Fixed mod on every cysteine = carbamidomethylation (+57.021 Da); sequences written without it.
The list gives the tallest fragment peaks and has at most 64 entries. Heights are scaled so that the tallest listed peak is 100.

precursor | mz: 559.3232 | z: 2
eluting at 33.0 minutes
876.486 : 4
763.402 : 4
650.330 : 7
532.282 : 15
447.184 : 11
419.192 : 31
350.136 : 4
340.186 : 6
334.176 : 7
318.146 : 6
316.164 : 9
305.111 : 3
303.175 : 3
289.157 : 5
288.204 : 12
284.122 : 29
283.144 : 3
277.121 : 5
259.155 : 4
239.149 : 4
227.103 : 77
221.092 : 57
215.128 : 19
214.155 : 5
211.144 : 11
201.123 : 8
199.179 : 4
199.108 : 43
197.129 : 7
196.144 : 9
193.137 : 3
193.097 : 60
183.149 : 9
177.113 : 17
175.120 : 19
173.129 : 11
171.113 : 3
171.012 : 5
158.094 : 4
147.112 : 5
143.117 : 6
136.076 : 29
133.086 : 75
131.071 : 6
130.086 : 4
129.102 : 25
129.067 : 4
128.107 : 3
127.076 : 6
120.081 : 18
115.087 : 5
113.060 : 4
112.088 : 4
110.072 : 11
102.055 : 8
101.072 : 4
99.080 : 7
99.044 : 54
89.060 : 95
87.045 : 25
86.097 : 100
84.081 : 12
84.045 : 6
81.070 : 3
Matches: {"QILIAEFQR": "98%"}
Elemental formula: C51H84N14O14
Error: +2.4 ppm
Bond coverage: 5 of 8
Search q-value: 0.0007
Organism: Mus musculus
Neutral mass: 1116.632 Da
Residues the ladder does not order: Q1-I2, A5-F7
Peak assignments:
  84.05 immonium E-H2O
  86.10 immonium L/I
  101.07 a1
  102.06 immonium E
  112.09 immonium R-NH3
  120.08 immonium F
  158.09 y1-NH3
  175.12 y1
  214.16 a2
  303.18 y2
  650.33 y5
  763.40 y6
  876.49 y7

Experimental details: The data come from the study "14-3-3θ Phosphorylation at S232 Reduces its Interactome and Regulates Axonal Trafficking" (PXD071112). Sample source (organism): Mus musculus. Experimental condition: material: cerebral cortex; genotype: 14-3-3θ S232A knock-in; sex: female; time: 3 months of age; extract: anti-14-3-3θ immunoprecipitation. Cleaved with trypsin. Measured on LTQ Orbitrap Velos (HCD).